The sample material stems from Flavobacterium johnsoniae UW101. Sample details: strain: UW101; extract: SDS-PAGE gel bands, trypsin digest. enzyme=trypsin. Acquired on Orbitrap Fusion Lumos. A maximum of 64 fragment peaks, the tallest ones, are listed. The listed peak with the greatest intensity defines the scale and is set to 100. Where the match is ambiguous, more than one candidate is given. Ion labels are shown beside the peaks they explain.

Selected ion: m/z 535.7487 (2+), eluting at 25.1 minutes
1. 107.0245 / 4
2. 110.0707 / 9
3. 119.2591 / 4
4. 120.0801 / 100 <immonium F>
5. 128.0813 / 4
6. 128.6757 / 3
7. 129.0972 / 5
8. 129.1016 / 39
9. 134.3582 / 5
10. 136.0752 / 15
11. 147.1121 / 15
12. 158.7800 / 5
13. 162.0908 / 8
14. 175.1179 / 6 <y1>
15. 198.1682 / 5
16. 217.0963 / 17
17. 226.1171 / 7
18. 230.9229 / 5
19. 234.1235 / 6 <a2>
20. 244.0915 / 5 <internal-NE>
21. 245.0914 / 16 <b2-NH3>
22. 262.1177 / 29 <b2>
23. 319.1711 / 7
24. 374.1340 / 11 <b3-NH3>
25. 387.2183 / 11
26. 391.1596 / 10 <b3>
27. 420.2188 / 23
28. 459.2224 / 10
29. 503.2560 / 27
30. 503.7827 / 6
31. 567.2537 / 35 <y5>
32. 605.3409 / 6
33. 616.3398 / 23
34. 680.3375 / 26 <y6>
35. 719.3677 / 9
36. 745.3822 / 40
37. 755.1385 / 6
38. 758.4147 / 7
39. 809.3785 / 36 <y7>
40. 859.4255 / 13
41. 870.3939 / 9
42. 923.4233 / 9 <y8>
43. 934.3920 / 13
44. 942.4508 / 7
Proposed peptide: FNELM(+31.99)TGAR
Estimated confidence: strong, 85%
Modified residues: dioxidation on M5 | Formula: C44H71N13O16S | Calculated mass: 1069.4862 Da | Error: -3.2 ppm | Intensity explained: 44% | Protein match: Heavy metal efflux pump, CzcA family (Fjoh_4462, A5FBE9) | Location: 676-684 | Protein's organism: Flavobacterium johnsoniae | Order not fixed by the main ion series: M5-A8